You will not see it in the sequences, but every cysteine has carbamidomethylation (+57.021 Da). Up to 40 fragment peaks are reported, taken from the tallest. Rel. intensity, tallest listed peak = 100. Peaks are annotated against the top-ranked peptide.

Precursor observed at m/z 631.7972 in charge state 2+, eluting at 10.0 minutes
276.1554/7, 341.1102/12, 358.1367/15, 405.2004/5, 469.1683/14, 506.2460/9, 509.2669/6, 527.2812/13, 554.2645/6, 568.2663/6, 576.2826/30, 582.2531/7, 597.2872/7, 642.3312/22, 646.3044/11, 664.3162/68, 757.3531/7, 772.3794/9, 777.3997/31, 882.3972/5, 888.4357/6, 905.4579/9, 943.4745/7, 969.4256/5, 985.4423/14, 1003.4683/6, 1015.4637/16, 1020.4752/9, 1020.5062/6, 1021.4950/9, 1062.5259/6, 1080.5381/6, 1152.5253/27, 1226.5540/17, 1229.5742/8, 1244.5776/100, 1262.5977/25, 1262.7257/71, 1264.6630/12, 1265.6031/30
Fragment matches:
276.1554  y2+
405.2004  y3+
506.2460  y4+
664.3162  y6+
777.3997  y7+
905.4579  y8+
358.1367  b3+
757.3531  b7+
646.3044  y6-H2O+
888.4357  y8-NH3+
1003.4683  y9-NH3+
341.1102  b3-NH3+
469.1683  b4-NH3+
582.2531  b5-NH3+
969.4256  b9-H2O+
ID: QNDQISATEEK
ID confidence: 99%
Mods: none
Elemental formula: C50H83N15O23
Calculated mass: 1261.5786 Da
Precursor mass error: +1.0 ppm
Share of listed intensity explained: 31%
Bond coverage: 6 of 10
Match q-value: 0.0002
Observed mass: 1261.580 Da
Residues the ladder does not order: Q1-D3, S6-A7, E10-K11

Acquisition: Sampled organism(s): Adineta vaga. Sample conditions: material: whole animal soluble protein extract. The digestion used trypsin. Mass spectrometer: timsTOF Pro.